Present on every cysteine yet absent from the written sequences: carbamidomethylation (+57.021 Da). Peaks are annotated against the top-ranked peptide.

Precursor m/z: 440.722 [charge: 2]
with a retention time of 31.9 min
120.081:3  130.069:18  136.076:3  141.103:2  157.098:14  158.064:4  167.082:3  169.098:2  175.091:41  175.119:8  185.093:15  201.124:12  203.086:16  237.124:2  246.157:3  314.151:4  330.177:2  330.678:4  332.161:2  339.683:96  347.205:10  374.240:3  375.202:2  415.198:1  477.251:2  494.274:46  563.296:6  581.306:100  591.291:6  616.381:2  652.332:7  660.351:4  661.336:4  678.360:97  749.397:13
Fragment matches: [(581.306, "y5"), (678.360, "y6"), (339.683, "y6(2+)"), (494.274, "y4"), (175.091, "a2"), (203.086, "b2"), (185.093, "int(PS)"), (157.098, "int(PS-28)"), (749.397, "y7"), (347.205, "y3"), (175.119, "y1"), (563.296, "y5-18"), (330.678, "y6-18(2+)"), (314.151, "int(PSF-18)"), (660.351, "y6-18"), (661.336, "y6-17"), (120.081, "Imm-F"), (246.157, "y2"), (167.082, "int(PS-18)"), (375.202, "y7(2+)"), (477.251, "y4-17"), (332.161, "int(PSF)"), (141.103, "int(AP-28)"), (330.177, "y3-17"), (169.098, "int(AP)")]
Likeliest peptide: MAPSFTAR
Assignment confidence: high
Lower-ranked matches: none close
PTMs: none | Molecular formula: C38H61N11O11S | Calculated mass: 879.4273 Da | Bond coverage: 7 of 7 | Taxon: Homo sapiens | Order taken from the database: none

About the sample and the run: The sample was obtained from Homo sapiens. The sample was digested using trypsin. Ion dissociation was performed by HCD.